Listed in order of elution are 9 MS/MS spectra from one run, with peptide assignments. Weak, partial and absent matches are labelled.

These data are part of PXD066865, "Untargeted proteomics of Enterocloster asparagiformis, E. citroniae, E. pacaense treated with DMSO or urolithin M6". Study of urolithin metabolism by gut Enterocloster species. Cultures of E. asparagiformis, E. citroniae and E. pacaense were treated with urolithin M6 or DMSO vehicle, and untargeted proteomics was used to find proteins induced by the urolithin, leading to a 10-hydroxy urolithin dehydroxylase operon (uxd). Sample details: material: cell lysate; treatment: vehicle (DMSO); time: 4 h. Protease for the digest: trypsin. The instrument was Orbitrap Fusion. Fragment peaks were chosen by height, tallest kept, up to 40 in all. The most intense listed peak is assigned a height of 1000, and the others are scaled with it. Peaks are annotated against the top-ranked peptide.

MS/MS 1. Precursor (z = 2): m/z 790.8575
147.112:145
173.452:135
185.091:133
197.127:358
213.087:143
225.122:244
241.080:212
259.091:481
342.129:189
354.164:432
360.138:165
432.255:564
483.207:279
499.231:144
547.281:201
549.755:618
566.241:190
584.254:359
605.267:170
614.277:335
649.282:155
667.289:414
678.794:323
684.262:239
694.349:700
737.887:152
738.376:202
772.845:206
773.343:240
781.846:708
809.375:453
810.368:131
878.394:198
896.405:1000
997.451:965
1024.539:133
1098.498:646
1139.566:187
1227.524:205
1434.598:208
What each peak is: {"y1 +K": 147.112, "y3 +RE": 432.255, "y4 +D": 547.281, "y5 +F": 694.349, "y6 +D": 809.375, "y7 +S": 896.405, "y8 +T": 997.451, "y8(2+)": 499.231, "y9 +T": 1098.498, "y9(2+)": 549.755, "y10(2+) +E": 614.277, "y11(2+) +E": 678.794, "b2 +(pyro)-QI": 225.122, "b3 +E": 354.164, "b4 +E": 483.207, "b5 +T": 584.254, "b12": 1434.598, "y7-H2O": 878.394, "y10-H2O(2+)": 605.267, "b5-H2O": 566.241, "b6-H2O": 667.289, "a2": 197.127, "prec-H2O(2+)": 781.846, "internal EE-H2O": 241.080, "internal EE": 259.091, "internal EET-H2O": 342.129, "internal EET": 360.138}
Proposed peptide: (pyro)-QIEETTSDFDREK
Probability correct: 0.99

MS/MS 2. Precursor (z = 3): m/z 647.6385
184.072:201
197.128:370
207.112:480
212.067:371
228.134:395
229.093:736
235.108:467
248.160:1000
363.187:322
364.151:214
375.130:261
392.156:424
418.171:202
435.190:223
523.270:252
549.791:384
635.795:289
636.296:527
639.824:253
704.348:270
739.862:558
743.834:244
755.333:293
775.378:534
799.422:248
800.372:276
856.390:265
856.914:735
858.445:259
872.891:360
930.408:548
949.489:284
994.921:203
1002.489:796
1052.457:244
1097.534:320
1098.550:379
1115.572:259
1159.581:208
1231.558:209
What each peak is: {"y2 +TK": 248.160, "y3 +D": 363.187, "y8": 1002.489, "y9 +I": 1115.572, "y10(2+) +Y": 639.824, "y11(2+) +E": 704.348, "y12(2+) +A": 739.862, "y13(2+) +A": 775.378, "y14(2+) +Y": 856.914, "b2 +NN": 229.093, "b3 +Y": 392.156, "y9-NH3": 1098.550, "b2-NH3": 212.067, "b3-NH3": 375.130, "internal YA-CO": 207.112, "internal YA": 235.108, "internal AEY": 364.151, "internal YAAE": 435.190}
Proposed peptide: NNYAAEYIYNAYKDTK
Probability correct: 0.99

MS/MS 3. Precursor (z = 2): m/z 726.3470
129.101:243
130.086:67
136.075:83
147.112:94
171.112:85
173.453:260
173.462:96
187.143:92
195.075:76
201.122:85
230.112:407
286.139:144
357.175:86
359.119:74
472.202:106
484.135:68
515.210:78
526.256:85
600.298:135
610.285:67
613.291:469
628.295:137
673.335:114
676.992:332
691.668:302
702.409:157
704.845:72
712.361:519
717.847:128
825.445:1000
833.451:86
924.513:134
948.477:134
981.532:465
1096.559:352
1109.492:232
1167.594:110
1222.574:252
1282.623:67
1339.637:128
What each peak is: {"y1 +K": 147.112, "y8": 702.409, "y9 +M": 833.451, "y10 +D": 948.477, "y11 +C[+58.0055]": 1109.492, "y12 +L": 1222.574, "b2 +TQ": 230.112, "y1-H2O": 129.101, "y1-NH3": 130.086}
Proposed peptide: TQLC[+58.0055]DMGGSIAAVK
Probability correct: 0.90
Probably co-isolated: IGDADGVLVSYTSR [z=2] - b2 171.112, b3 286.139, b4 357.175, b5 472.202, y4 526.256, y5 613.291, b7 628.295, y6 712.361, y7 825.445, y8 924.513, y9 981.532, y10 1096.559, y11 1167.594, y12 1282.623, y13 1339.637

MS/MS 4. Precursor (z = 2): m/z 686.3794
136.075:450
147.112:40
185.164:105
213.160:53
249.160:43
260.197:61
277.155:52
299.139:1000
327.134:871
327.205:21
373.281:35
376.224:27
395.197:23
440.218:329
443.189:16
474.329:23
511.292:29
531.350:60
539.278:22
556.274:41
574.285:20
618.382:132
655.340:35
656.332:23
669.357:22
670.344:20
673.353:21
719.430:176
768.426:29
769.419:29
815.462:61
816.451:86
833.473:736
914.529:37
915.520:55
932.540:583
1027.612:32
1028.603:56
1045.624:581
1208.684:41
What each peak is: {"y1 +K": 147.112, "y2 +L": 260.197, "y3 +I": 373.281, "y4 +T": 474.329, "y5 +G": 531.350, "y6 +S": 618.382, "y7 +T": 719.430, "y8 +N": 833.473, "y9 +V": 932.540, "y10 +L": 1045.624, "y11 +Y": 1208.684, "b2 +YY": 327.134, "b3 +L": 440.218, "y8-H2O": 815.462, "y8-NH3": 816.451, "y9-H2O": 914.529, "y9-NH3": 915.520, "y10-H2O": 1027.612, "y10-NH3": 1028.603, "a2": 299.139, "internal LV-CO": 185.164, "internal LV": 213.160, "internal YL-CO": 249.160, "internal YL": 277.155, "internal LVN": 327.205, "internal YLV": 376.224, "Y immonium": 136.075}
Proposed peptide: YYLVNTSGTILK
Probability correct: 0.99

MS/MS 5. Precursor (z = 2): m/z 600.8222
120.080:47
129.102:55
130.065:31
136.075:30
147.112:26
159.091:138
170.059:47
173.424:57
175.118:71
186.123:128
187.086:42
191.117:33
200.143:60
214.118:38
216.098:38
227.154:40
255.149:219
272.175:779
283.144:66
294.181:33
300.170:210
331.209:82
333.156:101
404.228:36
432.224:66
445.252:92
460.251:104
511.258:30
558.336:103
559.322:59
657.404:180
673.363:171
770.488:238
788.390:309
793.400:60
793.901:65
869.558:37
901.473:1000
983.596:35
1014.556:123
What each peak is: {"y1 +R": 175.118, "y3 +GV": 331.209, "y4 +E": 460.251, "y5 +V": 559.322, "y6 +N": 673.363, "y7 +D": 788.390, "y8 +L": 901.473, "y9 +I": 1014.556, "b2 +WI": 300.170, "a2": 272.175, "internal NV-CO": 186.123, "internal NV": 214.118, "W immonium": 159.091}
Proposed peptide: WILDNVEGVR
Probability correct: 0.99

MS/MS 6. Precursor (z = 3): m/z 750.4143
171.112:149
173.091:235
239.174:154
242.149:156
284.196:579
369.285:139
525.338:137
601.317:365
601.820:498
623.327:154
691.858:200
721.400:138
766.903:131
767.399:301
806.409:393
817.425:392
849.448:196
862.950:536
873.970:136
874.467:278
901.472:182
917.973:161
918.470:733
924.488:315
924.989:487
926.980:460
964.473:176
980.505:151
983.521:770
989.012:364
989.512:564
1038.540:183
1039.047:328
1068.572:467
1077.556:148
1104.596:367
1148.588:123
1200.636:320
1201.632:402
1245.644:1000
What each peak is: {"y8": 849.448, "y9 +D": 964.473, "y10 +L": 1077.556, "y11 +A": 1148.588, "y12 +P": 1245.644, "y12(2+)": 623.327, "y13(2+) +H": 691.858, "y15(2+) +TQ": 806.409, "y16(2+) +L": 862.950, "y17(2+) +Q": 926.980, "y18(2+) +L": 983.521, "y20(2+) +GI": 1068.572, "b2 +IG": 171.112, "b3 +I": 284.196, "b5 +LQ": 525.338, "y17-H2O(2+)": 917.973, "y17-NH3(2+)": 918.470, "internal LQ": 242.149}
Proposed peptide: IGILQLTQHPALDAANEGFIK
Probability correct: 0.99

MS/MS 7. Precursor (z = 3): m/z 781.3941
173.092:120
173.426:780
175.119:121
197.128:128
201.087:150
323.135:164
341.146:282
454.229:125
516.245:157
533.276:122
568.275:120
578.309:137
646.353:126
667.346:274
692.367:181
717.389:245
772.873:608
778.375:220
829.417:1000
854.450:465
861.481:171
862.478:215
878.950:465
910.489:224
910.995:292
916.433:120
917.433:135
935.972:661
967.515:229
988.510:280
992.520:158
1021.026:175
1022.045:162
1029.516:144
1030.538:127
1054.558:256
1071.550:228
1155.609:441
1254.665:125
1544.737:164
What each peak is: {"y1 +R": 175.119, "y6": 646.353, "y7 +A": 717.389, "y8 +H": 854.450, "y10 +SL": 1054.558, "y11 +T": 1155.609, "y11(2+)": 578.309, "y13(2+) +EV": 692.367, "y14 +C[+58.0055]": 1544.737, "y14(2+)": 772.873, "y15(2+) +I": 829.417, "y16(2+) +V": 878.950, "y17(2+) +N": 935.972, "y18(2+) +L": 992.520, "y19(2+) +G": 1021.026, "y20(2+) +T": 1071.550, "b2 +EA": 201.087, "y5-NH3": 516.245, "b4-H2O": 341.146, "b5-H2O": 454.229, "b6-H2O": 568.275, "b7-H2O": 667.346, "a2": 173.092}
Proposed peptide: EATGLNVIC[+58.0055]EVTSLHAIEAASR
Probability correct: 0.90

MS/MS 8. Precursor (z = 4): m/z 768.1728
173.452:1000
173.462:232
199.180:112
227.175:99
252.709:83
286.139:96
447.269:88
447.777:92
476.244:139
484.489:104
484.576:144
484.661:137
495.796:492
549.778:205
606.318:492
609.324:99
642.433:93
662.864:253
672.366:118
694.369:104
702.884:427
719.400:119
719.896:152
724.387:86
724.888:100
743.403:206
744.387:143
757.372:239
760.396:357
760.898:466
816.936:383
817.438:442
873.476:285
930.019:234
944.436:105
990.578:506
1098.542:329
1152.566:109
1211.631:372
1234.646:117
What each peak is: {"y6": 642.433, "y8(2+) +HN": 447.269, "y9 +P": 990.578, "y9(2+)": 495.796, "y11 +ED": 1234.646, "y13(2+) +GI": 702.884, "y14(2+) +D": 760.396, "y15(2+) +L": 816.936, "y16(2+) +L": 873.476, "y17(2+) +I": 930.019, "b7": 757.372, "b9(2+) +PP": 476.244, "b10 +F": 1098.542, "b10(2+)": 549.778, "b11 +L": 1211.631, "b11(2+)": 606.318, "b12(2+) +I": 662.864, "b13(2+) +L": 719.400, "y11-NH3(2+)": 609.324, "y13-NH3(2+)": 694.369, "internal LI-CO": 199.180, "internal LI": 227.175, "internal LDG": 286.139, "b13(2+) iso1": 719.896, "y14(2+) iso1": 760.898, "y15(2+) iso1": 817.438}
Proposed peptide: LAEEKGEPPFLILLDGIEDPHNLGAIIR
Probability correct: 0.90

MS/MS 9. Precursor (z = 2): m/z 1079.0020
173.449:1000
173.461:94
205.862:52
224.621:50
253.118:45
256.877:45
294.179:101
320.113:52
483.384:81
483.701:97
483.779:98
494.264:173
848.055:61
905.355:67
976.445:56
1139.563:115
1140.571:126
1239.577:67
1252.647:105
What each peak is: {"y4": 494.264, "y9": 1139.563, "y10 +I": 1252.647, "y9 iso1": 1140.571}
Proposed peptide: LGGDDFDNAITNWMIAEFK
Probability correct: 0.60